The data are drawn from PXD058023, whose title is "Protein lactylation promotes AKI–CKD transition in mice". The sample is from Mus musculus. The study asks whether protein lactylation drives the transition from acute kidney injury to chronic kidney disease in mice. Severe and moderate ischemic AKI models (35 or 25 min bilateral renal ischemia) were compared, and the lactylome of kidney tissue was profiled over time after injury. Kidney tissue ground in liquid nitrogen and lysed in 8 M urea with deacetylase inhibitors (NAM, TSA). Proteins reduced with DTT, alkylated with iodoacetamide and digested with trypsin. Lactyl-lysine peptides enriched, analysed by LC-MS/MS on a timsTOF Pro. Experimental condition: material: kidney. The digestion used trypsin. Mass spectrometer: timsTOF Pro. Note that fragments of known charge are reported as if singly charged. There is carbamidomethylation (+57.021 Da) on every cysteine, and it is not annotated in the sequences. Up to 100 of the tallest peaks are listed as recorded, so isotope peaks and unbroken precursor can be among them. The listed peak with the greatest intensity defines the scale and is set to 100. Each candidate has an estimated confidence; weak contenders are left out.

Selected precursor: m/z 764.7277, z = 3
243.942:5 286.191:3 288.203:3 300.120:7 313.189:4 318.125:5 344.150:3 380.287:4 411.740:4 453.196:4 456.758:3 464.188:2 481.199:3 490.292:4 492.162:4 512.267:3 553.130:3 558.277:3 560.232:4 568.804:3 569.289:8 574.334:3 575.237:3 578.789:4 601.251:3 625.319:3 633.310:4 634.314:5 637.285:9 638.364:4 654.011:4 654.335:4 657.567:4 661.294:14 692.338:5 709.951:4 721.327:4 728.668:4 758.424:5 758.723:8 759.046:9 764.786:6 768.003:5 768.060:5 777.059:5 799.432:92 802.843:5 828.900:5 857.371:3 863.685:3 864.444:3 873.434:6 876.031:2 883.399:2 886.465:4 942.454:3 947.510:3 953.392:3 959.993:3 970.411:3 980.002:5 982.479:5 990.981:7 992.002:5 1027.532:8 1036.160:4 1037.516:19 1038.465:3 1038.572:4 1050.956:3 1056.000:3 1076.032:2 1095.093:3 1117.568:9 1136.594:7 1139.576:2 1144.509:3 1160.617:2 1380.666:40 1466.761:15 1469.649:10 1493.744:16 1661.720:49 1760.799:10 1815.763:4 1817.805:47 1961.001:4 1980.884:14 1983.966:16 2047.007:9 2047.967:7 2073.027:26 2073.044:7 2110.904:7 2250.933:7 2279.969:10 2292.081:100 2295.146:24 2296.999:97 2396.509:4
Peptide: no confident match